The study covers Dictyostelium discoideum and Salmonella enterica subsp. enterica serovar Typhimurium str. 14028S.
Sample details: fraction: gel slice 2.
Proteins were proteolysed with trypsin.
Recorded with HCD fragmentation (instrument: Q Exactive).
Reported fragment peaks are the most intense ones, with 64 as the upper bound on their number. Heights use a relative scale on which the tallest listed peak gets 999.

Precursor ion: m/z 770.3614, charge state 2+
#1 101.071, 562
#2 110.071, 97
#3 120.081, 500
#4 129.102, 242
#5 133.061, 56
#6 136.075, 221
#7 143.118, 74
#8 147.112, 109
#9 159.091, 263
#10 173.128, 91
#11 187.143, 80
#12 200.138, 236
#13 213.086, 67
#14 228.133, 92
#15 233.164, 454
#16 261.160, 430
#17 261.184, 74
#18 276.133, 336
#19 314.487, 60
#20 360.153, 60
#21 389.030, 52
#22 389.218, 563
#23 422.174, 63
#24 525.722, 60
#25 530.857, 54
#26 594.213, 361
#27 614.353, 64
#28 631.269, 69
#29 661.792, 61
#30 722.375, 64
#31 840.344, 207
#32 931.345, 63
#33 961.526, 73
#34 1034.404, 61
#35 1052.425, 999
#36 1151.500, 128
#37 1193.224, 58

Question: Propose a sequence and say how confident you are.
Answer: IFQVPDFVGDS[Formyl]C[Carbamidomethyl]K [fairly confident, 90%]

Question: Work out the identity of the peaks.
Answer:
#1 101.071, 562 [imm. Q]
#2 110.071, 97 [?]
#3 120.081, 500 [imm. F]
#4 129.102, 242 [y(1)-H2O]
#5 133.061, 56 [?]
#6 136.075, 221 [?]
#7 143.118, 74 [?]
#8 147.112, 109 [y(1)]
#9 159.091, 263 [?]
#10 173.128, 91 [?]
#11 187.143, 80 [?]
#12 200.138, 236 [QV-CO internal]
#13 213.086, 67 [PD internal]
#14 228.133, 92 [QV internal]
#15 233.164, 454 [a(2)]
#16 261.160, 430 [b(2)]
#17 261.184, 74 [?]
#18 276.133, 336 [FQ internal]
#19 314.487, 60 [?]
#20 360.153, 60 [PDF internal]
#21 389.030, 52 [?]
#22 389.218, 563 [b(3)]
#23 422.174, 63 [y(3)]
#24 525.722, 60 [?]
#25 530.857, 54 [?]
#26 594.213, 361 [y(5)]
#27 614.353, 64 [?]
#28 631.269, 69 [y(11)-H2O(2+)]
#29 661.792, 61 [?]
#30 722.375, 64 [?]
#31 840.344, 207 [y(7)]
#32 931.345, 63 [?]
#33 961.526, 73 [?]
#34 1034.404, 61 [y(9)-H2O]
#35 1052.425, 999 [y(9)]
#36 1151.500, 128 [y(10)]
#37 1193.224, 58 [?]